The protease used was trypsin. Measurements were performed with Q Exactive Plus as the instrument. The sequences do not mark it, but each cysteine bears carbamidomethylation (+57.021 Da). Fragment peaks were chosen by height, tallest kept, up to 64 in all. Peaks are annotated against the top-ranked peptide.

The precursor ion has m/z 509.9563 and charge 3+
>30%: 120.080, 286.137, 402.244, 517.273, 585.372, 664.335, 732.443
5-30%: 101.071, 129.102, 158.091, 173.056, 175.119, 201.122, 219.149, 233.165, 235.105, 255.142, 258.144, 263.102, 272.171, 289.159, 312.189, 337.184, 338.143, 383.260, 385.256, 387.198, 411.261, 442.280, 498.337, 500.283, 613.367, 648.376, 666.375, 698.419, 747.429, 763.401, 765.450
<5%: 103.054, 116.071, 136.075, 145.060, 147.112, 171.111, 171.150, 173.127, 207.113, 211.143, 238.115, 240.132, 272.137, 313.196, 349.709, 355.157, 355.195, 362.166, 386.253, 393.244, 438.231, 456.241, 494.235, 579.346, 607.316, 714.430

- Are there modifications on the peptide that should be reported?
  No, there is none to report.

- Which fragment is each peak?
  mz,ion
120.08,immonium F
158.09,y1-NH3
171.11,a2
175.12,y1
211.14,int PL
235.11,int FD-CO
240.13,int ASV-H2O
258.14,int ASV
263.10,int FD
272.14,y3-NH3
289.16,y3
312.19,b3
355.20,int VPAS
362.17,int VFD
383.26,a4
393.24,b4-H2O
402.24,y4
411.26,b4
517.27,y5
579.35,b6
648.38,b7-H2O
664.34,y6
666.38,b7
747.43,b8-H2O
763.40,y7
765.45,b8

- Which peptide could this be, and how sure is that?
  TPLVPASVVFDLGGR
Assignment confidence: 0.99
Looks chimeric with: DGLFSLLPR, charge 2, m/z 509.29; its peaks: b2 173.06, y2 272.17, b3 286.14, y3 385.26, y4 498.34, y5 585.37